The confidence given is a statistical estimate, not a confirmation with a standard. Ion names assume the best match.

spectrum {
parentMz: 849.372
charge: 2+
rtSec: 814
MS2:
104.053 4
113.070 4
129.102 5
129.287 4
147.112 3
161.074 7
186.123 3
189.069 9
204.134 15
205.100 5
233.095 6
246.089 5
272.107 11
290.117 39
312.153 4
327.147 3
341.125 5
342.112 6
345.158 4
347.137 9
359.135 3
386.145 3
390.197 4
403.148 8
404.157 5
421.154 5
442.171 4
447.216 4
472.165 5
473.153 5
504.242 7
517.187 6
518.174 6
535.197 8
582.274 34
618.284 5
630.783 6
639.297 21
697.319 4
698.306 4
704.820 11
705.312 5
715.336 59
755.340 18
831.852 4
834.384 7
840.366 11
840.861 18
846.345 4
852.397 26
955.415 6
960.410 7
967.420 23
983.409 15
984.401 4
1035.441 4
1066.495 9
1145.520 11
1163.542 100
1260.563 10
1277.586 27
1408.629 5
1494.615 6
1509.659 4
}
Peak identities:
- 1163.542: y12
- 715.336: y8
- 290.117: b3
- 582.274: y12 2+
- 1277.586: y13
- 852.397: y9
- 967.420: y10
- 639.297: y13 2+
- 840.861: p-NH3 2+
- 755.340: y15 2+
- 983.409: b9
- 204.134: y2
- 840.366: p-H2O 2+
- 272.107: b3-H2O
- 1145.520: y12-H2O
- 704.820: y14 2+
- 1260.563: y13-NH3
- 347.137: int. TMN
- 189.069: b2
- 1066.495: y11
- 403.148: b4-H2O
- 535.197: b5
- 504.242: y6
- 834.384: y9-H2O
- 161.074: a2
- 630.783: y13-NH3 2+
- 517.187: b5-H2O
- 518.174: b5-NH3
- 1494.615: b15
- 233.095: int. MT
- 955.415: a9
- 1408.629: y14
- 618.284: y7
- 205.100: int. MT-CO
- 246.089: int. MN
- 129.102: y1-H2O
- 421.154: b4
- 846.345: b8
- 697.319: y8-H2O
- 1509.659: y15
- 312.153: int. PVD
- 447.216: y5
- 698.306: y8-NH3
- 104.053: imm(M)
- 390.197: y4
- 186.123: y2-H2O
- 147.112: y1
First choice: GMTMNPVDHPNGGGEGK
Estimated probability: 0.99
Other candidates: none
Theoretical neutral mass: 1696.7297 Da
Intensity explained: 89%
Protein: Large ribosomal subunit protein uL2 (rplB, B2UMT7)
Residues: 222-238

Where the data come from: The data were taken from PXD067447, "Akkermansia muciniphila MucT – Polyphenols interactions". The sample material stems from Akkermansia muciniphila ATCC BAA-835. Recorded for this sample: strain: MucT (ATCC BAA-835); material: cells; medium: basal medium; treatment: vehicle control; time: 21 h. Proteins were subjected to digestion with trypsin. Instrument: Orbitrap Exploris 480 (fragmentation by HCD).